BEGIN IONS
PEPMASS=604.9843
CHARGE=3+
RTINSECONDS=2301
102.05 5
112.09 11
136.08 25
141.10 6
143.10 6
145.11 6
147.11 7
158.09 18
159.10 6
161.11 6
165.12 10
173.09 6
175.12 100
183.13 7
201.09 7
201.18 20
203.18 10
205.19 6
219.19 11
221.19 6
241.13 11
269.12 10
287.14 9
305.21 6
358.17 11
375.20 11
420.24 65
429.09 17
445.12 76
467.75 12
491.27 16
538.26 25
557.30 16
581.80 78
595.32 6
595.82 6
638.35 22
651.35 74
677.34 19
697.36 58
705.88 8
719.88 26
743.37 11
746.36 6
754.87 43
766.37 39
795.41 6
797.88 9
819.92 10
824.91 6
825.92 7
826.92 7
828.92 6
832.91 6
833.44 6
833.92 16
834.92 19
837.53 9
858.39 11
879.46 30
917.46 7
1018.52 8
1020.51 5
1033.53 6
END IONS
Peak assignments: y1 +R = 175.12 | y3 +AE = 375.20 | y4 +Y = 538.26 | y5 +I = 651.35 | y6 +D = 766.37 | y7 +I = 879.46 | y12++ = 697.36 | b1 +(itraq8)-D = 420.24 | b2 +A = 491.27 | b4 +DA = 677.34 | b6++ +TR = 467.75 | b8++ +ID = 581.80 | b9++ +I = 638.35 | b10++ +Y = 719.88 | b12++ +AE = 819.92 | y1-NH3 = 158.09 | y2-NH3 = 287.14 | y3-NH3 = 358.17 | y8-NH3 = 1018.52 | y10-H2O++ = 595.32 | b6-NH3 = 917.46 | internal AT = 173.09 | internal AE = 201.09 | Imm-E = 102.05 | Imm-R-NH3 = 112.09 | Imm-Y = 136.08 | tag ion = 305.21 | y10-H2O++ isotope = 595.82
Candidate: (itraq8)-DADATRIDIYAER
Confidence: 0.99
PTMs: an iTRAQ 8-plex tag on the N-terminus; Chemical formula: C70[13C]7H125N22[15N]O27; Theoretical neutral mass: 1811.9320 Da; Explained intensity: 63%; Bonds covered: 9 of 12

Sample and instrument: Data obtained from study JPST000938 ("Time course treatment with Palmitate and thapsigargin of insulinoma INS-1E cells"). Sample source (organism): Rattus rattus. The sample: material: INS-1E insulinoma cells; strain: INS-1E. The digest was prepared with trypsin. Acquisition details: instrument LTQ Orbitrap Velos, fragmentation HCD.